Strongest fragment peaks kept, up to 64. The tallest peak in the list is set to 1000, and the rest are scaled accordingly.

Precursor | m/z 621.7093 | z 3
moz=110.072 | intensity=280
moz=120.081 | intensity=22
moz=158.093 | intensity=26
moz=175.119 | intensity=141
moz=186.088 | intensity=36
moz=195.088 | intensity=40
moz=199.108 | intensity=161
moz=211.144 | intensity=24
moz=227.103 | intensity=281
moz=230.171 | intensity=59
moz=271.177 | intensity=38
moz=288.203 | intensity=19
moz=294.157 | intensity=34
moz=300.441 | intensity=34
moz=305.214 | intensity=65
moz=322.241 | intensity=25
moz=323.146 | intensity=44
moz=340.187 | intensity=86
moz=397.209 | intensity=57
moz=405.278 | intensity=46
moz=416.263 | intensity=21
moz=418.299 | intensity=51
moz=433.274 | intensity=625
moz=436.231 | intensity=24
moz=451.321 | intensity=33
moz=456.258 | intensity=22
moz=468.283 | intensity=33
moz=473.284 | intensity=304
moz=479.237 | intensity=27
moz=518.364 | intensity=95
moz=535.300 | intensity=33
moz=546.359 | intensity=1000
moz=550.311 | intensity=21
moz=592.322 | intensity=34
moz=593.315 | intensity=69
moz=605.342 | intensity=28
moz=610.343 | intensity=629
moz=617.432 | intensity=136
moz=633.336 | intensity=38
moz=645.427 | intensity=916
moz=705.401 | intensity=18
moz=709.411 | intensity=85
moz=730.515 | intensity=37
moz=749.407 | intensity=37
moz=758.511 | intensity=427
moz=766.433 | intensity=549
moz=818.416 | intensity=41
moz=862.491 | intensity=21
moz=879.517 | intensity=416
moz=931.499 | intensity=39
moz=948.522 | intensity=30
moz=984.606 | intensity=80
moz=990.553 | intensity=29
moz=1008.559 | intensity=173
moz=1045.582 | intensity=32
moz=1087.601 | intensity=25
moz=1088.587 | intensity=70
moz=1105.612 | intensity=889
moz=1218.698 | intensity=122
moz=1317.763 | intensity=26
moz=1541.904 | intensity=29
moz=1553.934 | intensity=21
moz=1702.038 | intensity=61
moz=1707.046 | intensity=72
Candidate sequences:
1. [TMTpro]-QLVLPELGVHGQLR (confidence 99%)
Mods: a TMTpro tag on the N-terminus; Chemical formula: C78[13C]7H144N22[15N]2O22; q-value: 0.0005; Taxon: Homo sapiens; Order not fixed by the main ion series: none
What each peak is:
imm(H): 110.072
y1-NH3: 158.093
y1: 175.119
internal GQ: 186.088
internal HG: 195.088
internal PE-CO: 199.108
internal LP: 211.144
internal PE: 227.103
y2-NH3: 271.177
y2: 288.203
internal GVH: 294.157
cleaved tag: 305.214
internal HGQ: 323.146
internal LPE: 340.187
internal PELG: 397.209
a1: 405.278
y3: 416.263
b1: 433.274
internal HGQL: 436.231
y4-NH3: 456.258
y4: 473.284
a2: 518.364
b2: 546.359
y5-NH3: 593.315
y5: 610.343
a3: 617.432
internal PELGVH: 633.336
b3: 645.427
y6: 709.411
a4: 730.515
y7-NH3: 749.407
b4: 758.511
y7: 766.433
y8-NH3: 862.491
y8: 879.517
b6: 984.606
y9-H2O: 990.553
y9: 1008.559
y10-H2O: 1087.601
y10-NH3: 1088.587
y10: 1105.612
y11: 1218.698
y12: 1317.763

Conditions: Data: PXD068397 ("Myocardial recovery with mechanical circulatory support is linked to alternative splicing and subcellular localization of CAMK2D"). The sample is from Homo sapiens. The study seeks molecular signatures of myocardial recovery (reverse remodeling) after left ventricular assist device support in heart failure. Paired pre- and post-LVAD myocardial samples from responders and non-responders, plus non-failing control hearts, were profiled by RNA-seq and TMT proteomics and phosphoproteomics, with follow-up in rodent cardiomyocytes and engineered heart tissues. The peptides result from digestion with trypsin. The mass spectrometer used for acquisition was Q Exactive HF-X. Fragments with a clear isotope pattern were recalculated as singly charged ions.